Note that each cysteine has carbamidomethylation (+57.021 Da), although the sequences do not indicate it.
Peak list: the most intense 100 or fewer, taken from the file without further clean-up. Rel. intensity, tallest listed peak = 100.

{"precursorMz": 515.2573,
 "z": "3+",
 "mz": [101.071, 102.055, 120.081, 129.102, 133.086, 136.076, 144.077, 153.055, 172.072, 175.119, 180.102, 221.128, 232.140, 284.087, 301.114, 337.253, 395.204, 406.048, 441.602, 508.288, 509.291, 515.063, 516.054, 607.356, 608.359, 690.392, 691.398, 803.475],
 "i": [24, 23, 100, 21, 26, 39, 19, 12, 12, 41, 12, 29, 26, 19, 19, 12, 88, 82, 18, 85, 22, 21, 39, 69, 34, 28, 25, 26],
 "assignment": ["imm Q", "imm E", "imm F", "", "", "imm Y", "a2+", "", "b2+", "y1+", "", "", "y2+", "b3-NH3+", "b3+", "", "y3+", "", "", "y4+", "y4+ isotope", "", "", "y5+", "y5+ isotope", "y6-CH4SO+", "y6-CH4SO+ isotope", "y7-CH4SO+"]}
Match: NGETFQLM(ox)VLYGR
Reliability: confident
Elemental formula: C68H106N18O21S; Calculated monoisotopic mass: 1542.7501 Da; Share of listed intensity explained: 72%; Bonds covered: 7 of 12; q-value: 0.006; Observed mass: 1542.750 Da; Residues whose order the peaks leave open: N1-G2, T4-M8

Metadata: In terms of species, the sample is from Rattus norvegicus. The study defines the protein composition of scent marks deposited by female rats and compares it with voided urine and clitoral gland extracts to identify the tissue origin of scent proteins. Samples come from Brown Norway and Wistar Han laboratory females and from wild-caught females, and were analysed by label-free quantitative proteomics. Scent marks, urine or clitoral gland extracts diluted in 25 mM ammonium bicarbonate, in-solution trypsin digestion; nanoLC C18 (50 cm) 3-40% acetonitrile gradient, Q Exactive or Q Exactive HF, DDA top-10 HCD, label-free quantification. The digesting enzyme was trypsin.